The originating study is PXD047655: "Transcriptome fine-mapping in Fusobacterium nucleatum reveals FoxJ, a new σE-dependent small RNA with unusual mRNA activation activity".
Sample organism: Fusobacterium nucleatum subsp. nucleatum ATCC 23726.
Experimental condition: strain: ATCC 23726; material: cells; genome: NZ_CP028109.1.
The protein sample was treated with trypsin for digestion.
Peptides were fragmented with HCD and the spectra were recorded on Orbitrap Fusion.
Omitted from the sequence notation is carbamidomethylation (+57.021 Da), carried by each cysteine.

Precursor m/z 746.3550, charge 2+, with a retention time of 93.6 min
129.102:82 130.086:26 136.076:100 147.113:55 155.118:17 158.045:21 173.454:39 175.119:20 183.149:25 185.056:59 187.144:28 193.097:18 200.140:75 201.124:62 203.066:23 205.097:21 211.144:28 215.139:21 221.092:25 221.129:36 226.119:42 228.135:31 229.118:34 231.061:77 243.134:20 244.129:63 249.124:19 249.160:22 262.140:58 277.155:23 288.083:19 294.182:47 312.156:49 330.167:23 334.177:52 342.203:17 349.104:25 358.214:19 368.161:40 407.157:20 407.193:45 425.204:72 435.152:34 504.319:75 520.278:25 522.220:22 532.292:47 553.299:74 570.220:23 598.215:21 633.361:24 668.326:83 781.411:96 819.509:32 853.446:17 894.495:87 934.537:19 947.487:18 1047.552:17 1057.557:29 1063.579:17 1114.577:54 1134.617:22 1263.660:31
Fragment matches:
136.076  immonium Y
781.411  y6
894.495  y7
668.326  y5
129.102  y1-18
231.061  b2
553.299  y4
425.204  y3
244.129  y2-18
201.124  int. ID-28
262.140  y2
147.113  y1
1114.577  y9
334.177  int. GYL
407.193  y3-18
368.161  int. FGY
229.118  int. ID
435.152  b4
1057.557  y8
130.086  y1-17
221.092  int. GY
520.278  y8-18^2
203.066  a2
570.220  a5
277.155  int. YL
522.220  int. DKYD
249.160  int. YL-28
598.215  b5
205.097  int. FG
407.157  a4
193.097  int. GY-28
342.203  int. LID
Peptide: N[+0.9840]DFGYLIDKYDK
Match confidence: 0.50
Alternative assignments: N[+0.9840]DFGYIIDKYDK [0.50]
The I/L forms fit the peaks equally well.
Precursor neutral mass: 1490.695 Da